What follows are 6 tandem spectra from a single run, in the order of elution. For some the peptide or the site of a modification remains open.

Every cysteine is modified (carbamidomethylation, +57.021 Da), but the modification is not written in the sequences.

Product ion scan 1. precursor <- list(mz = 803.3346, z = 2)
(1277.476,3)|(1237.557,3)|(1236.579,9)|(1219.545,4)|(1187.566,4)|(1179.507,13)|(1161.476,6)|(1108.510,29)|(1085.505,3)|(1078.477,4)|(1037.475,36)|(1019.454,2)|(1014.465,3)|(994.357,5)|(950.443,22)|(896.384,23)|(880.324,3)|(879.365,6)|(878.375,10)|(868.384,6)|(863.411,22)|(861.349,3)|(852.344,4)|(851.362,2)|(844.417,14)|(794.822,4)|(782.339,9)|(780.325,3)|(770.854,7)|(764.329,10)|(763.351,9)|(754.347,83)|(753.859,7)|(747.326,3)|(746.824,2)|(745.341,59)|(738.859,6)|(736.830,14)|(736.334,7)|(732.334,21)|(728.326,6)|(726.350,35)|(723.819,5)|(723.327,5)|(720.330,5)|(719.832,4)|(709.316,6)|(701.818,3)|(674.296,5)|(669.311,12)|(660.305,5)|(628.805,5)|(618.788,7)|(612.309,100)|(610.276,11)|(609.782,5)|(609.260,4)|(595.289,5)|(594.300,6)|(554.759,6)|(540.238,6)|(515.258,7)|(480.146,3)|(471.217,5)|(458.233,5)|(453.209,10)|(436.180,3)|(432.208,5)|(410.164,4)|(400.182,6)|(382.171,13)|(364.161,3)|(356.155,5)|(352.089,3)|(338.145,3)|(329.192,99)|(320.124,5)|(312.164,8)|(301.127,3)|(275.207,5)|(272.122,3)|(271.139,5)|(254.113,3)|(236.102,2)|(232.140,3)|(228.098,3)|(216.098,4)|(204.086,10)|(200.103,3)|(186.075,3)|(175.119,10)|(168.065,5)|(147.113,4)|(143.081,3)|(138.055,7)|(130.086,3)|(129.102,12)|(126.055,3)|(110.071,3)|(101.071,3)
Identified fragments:
175.119	y(1)
232.140	y(2)
329.192	y(3)
458.233	y(4)
515.258	y(5)
612.309	y(6)
726.350	y(7)
863.411	y(8)
432.208	y(8)^2
950.443	y(9)
1037.475	y(10)
1108.510	y(11)
554.759	y(11)^2
1236.579	y(12)
618.788	y(12)^2
669.311	y(13)^2
719.832	y(14)^2
880.324	b(8)
994.357	b(9)
1277.476	b(12)
312.164	y(3)-17
594.300	y(6)-18
1019.454	y(10)-18
1219.545	y(12)-17
609.782	y(12)-18^2
610.276	y(12)-17^2
660.305	y(13)-18^2
272.122	b(3)-98
352.089	b(3)-18
400.182	b(4)-98
480.146	b(4)-18
471.217	b(5)-98
782.339	b(8)-98
896.384	b(9)-98
1179.507	b(12)-98
754.347	parent-98^2
794.822	parent-17^2
200.103	internal QA
101.071	Q immonium
110.071	H immonium
720.330	y(14)^2 M+1
Leading candidate: S(ph)TTQASSHNPGEPGR (0.95)
Chemical formula: C60H97N22O28P | Matched intensity: 62% | From protein: Specifically androgen-regulated gene protein (SARG, Q9BW04) | Location: 149-163 | Species: Homo sapiens | Measured neutral mass: 1604.655 Da

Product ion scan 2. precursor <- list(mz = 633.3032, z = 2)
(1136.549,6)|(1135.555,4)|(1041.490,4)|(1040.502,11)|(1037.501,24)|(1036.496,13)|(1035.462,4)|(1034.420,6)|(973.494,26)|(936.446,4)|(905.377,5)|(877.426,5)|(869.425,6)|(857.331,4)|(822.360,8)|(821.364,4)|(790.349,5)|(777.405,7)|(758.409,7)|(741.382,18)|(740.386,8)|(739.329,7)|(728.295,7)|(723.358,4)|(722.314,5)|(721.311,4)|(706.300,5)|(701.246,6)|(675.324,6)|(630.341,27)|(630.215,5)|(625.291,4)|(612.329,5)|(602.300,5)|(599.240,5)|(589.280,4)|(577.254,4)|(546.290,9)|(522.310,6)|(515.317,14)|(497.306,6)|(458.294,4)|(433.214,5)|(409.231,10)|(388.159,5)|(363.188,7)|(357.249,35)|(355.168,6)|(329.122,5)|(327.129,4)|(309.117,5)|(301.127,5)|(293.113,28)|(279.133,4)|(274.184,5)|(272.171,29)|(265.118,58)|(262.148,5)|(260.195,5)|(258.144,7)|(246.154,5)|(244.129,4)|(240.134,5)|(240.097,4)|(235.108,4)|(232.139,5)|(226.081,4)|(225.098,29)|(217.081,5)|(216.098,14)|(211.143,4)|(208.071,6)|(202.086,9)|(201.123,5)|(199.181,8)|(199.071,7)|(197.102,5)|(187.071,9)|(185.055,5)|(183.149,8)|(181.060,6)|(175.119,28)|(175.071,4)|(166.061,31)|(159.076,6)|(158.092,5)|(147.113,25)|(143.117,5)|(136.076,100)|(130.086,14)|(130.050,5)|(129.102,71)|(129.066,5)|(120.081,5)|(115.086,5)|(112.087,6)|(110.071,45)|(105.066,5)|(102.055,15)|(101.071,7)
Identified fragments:
147.113	y(1)
260.195	y(2)
357.249	y(3)
458.294	y(4)
515.317	y(5)
630.341	y(6)
758.409	y(7)
973.494	y(9)
293.113	b(2)
129.102	y(1)-18
130.086	y(1)-17
497.306	y(5)-18
612.329	y(6)-18
740.386	y(7)-18
741.382	y(7)-17
265.118	a(2)
101.071	Q immonium
102.055	E immonium
136.076	Y immonium
Leading candidate: YESQQN(deam)GTPLK (0.99)
Chemical formula: C54H84N14O21 | Matched intensity: 44% | From protein: Protein PRRC2B (PRRC2B, Q5JSZ5) | Location: 1456-1466 | Species: Homo sapiens | Measured neutral mass: 1264.592 Da

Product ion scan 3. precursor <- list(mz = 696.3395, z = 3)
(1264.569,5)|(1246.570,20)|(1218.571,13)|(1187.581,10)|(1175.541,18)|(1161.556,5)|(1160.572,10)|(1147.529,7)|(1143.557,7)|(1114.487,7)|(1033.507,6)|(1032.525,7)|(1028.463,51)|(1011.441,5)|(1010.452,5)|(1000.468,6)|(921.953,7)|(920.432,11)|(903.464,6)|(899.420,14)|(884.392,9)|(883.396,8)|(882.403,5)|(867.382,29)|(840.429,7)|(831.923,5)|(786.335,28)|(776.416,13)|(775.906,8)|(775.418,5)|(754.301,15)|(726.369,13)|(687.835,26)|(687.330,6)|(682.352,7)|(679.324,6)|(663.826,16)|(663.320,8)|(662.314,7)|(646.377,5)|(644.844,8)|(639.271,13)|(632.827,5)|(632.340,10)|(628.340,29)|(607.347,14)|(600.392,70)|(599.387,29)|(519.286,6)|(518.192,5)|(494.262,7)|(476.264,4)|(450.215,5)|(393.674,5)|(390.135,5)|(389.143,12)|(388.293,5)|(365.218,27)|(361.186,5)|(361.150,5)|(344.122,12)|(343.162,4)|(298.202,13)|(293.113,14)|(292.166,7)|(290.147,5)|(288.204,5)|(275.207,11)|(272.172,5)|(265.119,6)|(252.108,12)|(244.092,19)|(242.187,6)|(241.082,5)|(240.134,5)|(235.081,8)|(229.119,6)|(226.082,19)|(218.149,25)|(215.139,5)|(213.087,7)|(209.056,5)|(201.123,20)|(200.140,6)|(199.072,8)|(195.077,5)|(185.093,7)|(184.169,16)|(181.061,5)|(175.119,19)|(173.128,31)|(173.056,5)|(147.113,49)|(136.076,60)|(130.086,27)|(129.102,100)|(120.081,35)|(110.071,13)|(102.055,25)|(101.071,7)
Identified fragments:
147.113	y(1)
275.207	y(2)
388.293	y(3)
646.377	y(5)
775.418	y(6)
903.464	y(7)
1032.525	y(8)
1160.572	y(9)
644.844	y(10)^2
726.369	y(11)^2
775.906	y(12)^2
840.429	y(13)^2
921.953	y(14)^2
244.092	b(2)
129.102	y(1)-18
130.086	y(1)-17
1143.557	y(9)-17
831.923	y(13)-17^2
226.082	b(2)-18
389.143	b(3)-18
390.135	b(3)-17
518.192	b(4)-18
102.055	a(1)
101.071	Q immonium
136.076	Y immonium
776.416	y(6) M+1
Leading candidate: ENYEVYKQEQEEELKK picked at isotope +1 (0.99)
Chemical formula: C91H140N22O34 | Matched intensity: 33% | From protein: DnaJ homolog subfamily C member 25 (DNAJC25, Q9H1X3) | Location: 317-332 | Species: Homo sapiens | Measured neutral mass: 2085.997 Da (M+1 peak)

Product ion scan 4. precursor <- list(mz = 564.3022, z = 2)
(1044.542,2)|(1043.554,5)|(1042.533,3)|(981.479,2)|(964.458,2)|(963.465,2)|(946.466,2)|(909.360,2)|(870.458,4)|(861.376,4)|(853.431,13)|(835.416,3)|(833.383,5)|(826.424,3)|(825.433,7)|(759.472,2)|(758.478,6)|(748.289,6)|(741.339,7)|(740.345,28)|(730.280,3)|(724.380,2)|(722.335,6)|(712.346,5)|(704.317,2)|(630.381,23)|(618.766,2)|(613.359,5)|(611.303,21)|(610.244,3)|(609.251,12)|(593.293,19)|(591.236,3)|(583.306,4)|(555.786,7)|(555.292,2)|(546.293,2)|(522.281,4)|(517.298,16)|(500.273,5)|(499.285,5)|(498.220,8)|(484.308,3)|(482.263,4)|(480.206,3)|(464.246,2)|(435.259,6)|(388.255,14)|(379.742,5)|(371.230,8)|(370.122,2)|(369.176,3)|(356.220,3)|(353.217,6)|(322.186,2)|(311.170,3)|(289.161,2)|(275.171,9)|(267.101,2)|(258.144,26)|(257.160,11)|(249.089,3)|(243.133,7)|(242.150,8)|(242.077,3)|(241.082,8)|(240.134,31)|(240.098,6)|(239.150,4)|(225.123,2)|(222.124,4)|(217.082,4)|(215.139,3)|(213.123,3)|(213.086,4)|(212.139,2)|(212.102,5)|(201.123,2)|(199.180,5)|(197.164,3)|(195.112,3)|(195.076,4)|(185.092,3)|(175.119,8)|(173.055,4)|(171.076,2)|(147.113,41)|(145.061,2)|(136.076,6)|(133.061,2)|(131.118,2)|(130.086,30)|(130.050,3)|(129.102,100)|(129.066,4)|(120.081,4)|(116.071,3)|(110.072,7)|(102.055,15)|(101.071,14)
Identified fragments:
147.113	y(1)
275.171	y(2)
388.255	y(3)
517.298	y(4)
630.381	y(5)
758.478	y(6)
379.742	y(6)^2
435.259	y(7)^2
370.122	b(3)
498.220	b(4)
611.303	b(5)
740.345	b(6)
853.431	b(7)
981.479	b(8)
129.102	y(1)-18
130.086	y(1)-17
257.160	y(2)-18
258.144	y(2)-17
371.230	y(3)-17
499.285	y(4)-18
500.273	y(4)-17
613.359	y(5)-17
241.082	b(2)-18
480.206	b(4)-18
593.293	b(5)-18
722.335	b(6)-18
835.416	b(7)-18
964.458	b(8)-17
102.055	a(1)
583.306	a(5)
712.346	a(6)
825.433	a(7)
555.292	parent-18^2
555.786	parent-17^2
212.139	internal E(-h2o)K-28
215.139	internal LE-28
222.124	internal E(-h2o)K-18
225.123	internal LE-18
240.134	internal E(-h2o)K
242.150	internal LQ
243.133	internal LE
353.217	internal E(-h2o)KL
356.220	internal LEL
369.176	internal EE(-h2o)K
482.263	internal EE(-h2o)KL
101.071	Q immonium
Leading candidate: EEE(-h2o)KLELQK (0.80) or EE(-h2o)EKLELQK (0.05)
From protein: U5 small nuclear ribonucleoprotein 200 kDa helicase (SNRNP200, O75643) | Location: 1031-1039 | Species: Homo sapiens | Measured neutral mass: 1126.590 Da

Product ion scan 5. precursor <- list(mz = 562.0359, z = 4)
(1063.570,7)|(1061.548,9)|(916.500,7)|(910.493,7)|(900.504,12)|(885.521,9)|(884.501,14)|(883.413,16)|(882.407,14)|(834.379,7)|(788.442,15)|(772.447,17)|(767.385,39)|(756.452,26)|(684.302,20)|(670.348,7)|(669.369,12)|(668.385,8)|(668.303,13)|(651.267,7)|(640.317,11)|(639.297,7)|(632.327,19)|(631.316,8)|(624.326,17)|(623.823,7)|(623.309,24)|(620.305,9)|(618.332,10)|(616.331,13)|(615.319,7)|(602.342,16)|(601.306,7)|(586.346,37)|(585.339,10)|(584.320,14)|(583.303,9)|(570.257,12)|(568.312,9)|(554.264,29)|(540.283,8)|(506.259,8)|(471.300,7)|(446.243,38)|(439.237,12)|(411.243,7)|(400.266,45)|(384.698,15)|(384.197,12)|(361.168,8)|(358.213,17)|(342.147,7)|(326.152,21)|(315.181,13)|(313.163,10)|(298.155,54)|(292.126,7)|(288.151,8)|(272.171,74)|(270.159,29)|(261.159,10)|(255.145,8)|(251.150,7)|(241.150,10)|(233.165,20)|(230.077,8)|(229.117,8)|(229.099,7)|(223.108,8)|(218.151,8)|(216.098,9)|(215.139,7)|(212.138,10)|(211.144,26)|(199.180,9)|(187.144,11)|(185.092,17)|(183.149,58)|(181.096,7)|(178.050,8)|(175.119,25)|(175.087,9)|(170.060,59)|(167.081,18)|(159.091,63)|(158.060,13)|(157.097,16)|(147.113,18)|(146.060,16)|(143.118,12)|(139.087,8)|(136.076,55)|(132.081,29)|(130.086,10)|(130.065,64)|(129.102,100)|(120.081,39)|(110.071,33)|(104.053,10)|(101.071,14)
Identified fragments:
175.119	y(1)
272.171	y(2)
400.266	y(3)
618.332	y(4)
788.442	y(6)
916.500	y(7)
540.283	y(8)^2
632.327	y(10)^2
315.181	b(2)
255.145	b(4)^2
601.306	y(4)-17
298.155	b(2)-17
326.152	internal PPM
439.237	internal PPMI
554.264	internal PPMID
668.303	internal PPMIDN
101.071	Q immonium
104.053	M immonium
136.076	Y immonium
159.091	W immonium
Leading candidate: WKPPMIDNPSYQGIW(diox)KPR (0.80)
Measured neutral mass: 2244.114 Da

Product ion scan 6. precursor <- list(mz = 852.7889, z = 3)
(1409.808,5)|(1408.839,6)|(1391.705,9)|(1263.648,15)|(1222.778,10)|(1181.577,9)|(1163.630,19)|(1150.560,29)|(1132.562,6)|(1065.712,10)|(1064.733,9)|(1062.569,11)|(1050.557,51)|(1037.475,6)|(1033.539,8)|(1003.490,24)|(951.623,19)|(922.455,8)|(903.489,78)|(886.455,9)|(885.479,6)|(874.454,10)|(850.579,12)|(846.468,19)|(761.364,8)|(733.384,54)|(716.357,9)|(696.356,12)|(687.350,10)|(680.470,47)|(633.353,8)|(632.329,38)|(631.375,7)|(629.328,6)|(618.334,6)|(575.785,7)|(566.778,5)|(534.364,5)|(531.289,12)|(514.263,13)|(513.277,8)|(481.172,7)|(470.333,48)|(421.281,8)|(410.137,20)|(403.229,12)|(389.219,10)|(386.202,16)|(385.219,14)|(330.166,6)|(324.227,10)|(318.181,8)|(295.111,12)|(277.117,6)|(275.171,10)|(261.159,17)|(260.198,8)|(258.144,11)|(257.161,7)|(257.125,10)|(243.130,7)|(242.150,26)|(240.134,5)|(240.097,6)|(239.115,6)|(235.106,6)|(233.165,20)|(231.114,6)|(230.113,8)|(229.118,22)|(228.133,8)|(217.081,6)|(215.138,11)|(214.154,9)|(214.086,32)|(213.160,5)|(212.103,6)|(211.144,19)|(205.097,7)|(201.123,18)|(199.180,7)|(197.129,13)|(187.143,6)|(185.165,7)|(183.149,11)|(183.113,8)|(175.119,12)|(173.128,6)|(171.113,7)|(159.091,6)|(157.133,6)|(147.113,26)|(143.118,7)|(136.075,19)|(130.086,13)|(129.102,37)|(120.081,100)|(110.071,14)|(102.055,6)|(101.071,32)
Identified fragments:
147.113	y(1)
275.171	y(2)
403.229	y(3)
531.289	y(4)
632.329	y(5)
733.384	y(6)
846.468	y(7)
903.489	y(8)
1050.557	y(9)
1163.630	y(10)
229.118	b(2)
330.166	b(3)
761.364	b(7)
874.454	b(8)
1003.490	b(9)
1150.560	b(10)
575.785	b(10)^2
1263.648	b(11)
1391.705	b(12)
696.356	b(12)^2
129.102	y(1)-18
130.086	y(1)-17
257.161	y(2)-18
258.144	y(2)-17
385.219	y(3)-18
386.202	y(3)-17
513.277	y(4)-18
514.263	y(4)-17
716.357	y(6)-17
885.479	y(8)-18
886.455	y(8)-17
1033.539	y(9)-17
1132.562	b(10)-18
566.778	b(10)-18^2
687.350	b(12)-18^2
201.123	a(2)
143.118	internal GL-28
171.113	internal GL
187.143	internal LT-28
197.129	internal LT-18
205.097	internal FG
212.103	internal TQ-18
214.154	internal LQ-28
215.138	internal LT
217.081	internal DT
230.113	internal TQ
233.165	internal FL-28
242.150	internal LQ
257.125	internal QQ
261.159	internal FL
277.117	internal EF
318.181	internal LFG
389.219	internal FLQ
101.071	Q immonium
102.055	E immonium
120.081	F immonium
Leading candidate: LDTSSEKLEFLQLFGLTTQQQK picked at isotope +2 (0.99)
Chemical formula: C114H184N28O38 | Matched intensity: 66% | From protein: Genetic suppressor element 1 (GSE1, Q14687) | Location: 786-807 | Species: Homo sapiens | Measured neutral mass: 2555.345 Da (M+2 peak)

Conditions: Species sampled: Homo sapiens. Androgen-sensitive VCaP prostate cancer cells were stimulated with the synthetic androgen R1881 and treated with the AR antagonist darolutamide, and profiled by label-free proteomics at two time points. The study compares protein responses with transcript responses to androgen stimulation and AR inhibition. Sample conditions: strain: VCaP; material: prostate cancer cell line. Protease used: trypsin. Fragmentation was carried out by HCD, with Q Exactive Plus as the instrument.